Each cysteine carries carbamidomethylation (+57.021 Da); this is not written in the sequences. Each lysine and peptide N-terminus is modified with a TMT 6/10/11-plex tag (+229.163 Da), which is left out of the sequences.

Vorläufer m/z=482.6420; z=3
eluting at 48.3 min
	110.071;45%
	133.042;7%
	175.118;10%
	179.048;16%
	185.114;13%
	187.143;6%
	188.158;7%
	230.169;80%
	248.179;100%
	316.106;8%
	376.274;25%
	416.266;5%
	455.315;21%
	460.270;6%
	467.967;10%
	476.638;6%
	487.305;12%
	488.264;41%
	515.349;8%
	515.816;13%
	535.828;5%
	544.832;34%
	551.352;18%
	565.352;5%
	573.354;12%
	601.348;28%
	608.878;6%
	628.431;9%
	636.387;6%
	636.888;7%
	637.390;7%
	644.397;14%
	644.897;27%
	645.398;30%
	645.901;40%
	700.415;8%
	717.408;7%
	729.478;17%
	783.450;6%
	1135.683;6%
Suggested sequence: GSNIVTLRK
Assignment confidence: 99%
Mods: only the fixed ones
Theoretical neutral mass: 1444.9131 Da
Share of listed intensity explained: 34%
Bonds covered: 4 of 8
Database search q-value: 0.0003
Source protein: Structure-specific endonuclease subunit SLX4 (Slx4, Q6P1D7)
Location: 890-898
Protein's organism: Mus musculus
Residues the ladder does not order: G1-N3, T6-R8
Fragment matches: 230.169 [cleaved tag], 376.274 [y1+], 460.270 [a3+], 476.638 [prec-H2O+++], 488.264 [b3+], 515.349 [y2-NH3+], 535.828 [b8++], 573.354 [a4+], 601.348 [b4+], 628.431 [y3-NH3+], 700.415 [b5+], 729.478 [y4-NH3+], 783.450 [b6-H2O+]

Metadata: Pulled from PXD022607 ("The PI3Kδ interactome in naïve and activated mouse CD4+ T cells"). Sampled organism(s): Mus musculus. Sample details: material: CD4+ T cell blasts; extract: streptavidin affinity purification; mixed: p110δ-AviTag vs control pull-down, unstimulated vs TCR-stimulated. Protein digestion was performed with trypsin. Setup: Q Exactive Plus, HCD.